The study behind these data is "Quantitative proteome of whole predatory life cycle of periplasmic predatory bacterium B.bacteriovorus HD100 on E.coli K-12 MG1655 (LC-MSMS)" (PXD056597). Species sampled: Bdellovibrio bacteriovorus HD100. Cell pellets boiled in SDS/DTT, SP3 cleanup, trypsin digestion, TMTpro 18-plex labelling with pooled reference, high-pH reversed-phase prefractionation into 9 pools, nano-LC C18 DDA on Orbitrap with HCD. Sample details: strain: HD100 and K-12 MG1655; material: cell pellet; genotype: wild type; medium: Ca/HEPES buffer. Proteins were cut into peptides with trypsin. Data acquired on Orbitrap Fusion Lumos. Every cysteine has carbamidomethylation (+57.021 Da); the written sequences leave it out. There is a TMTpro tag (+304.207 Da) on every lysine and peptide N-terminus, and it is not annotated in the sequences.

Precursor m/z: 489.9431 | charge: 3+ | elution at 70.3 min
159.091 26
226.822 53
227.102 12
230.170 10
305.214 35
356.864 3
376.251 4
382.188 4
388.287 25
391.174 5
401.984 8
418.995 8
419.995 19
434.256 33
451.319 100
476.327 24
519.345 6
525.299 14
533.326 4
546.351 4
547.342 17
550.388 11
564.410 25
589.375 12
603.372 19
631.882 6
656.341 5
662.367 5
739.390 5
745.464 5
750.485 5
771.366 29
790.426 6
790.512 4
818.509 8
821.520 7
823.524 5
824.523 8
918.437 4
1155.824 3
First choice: YGMDFVK
Confidence in the match: firm, 98%
Chemical formula: C56[13C]14H108N10[15N]4O17S; Calculated mass: 1466.8089 Da; Backbone bonds with an ion: 5 of 6; From protein: Orotidine 5'-phosphate decarboxylase (pyrF, Q6MIZ8); Precursor neutral mass: 1466.807 Da
Annotated peaks: 451.319 y1 | 305.214 cleaved tag | 771.366 b4 | 525.299 b2 | 550.388 y2 | 656.341 b3 | 918.437 b5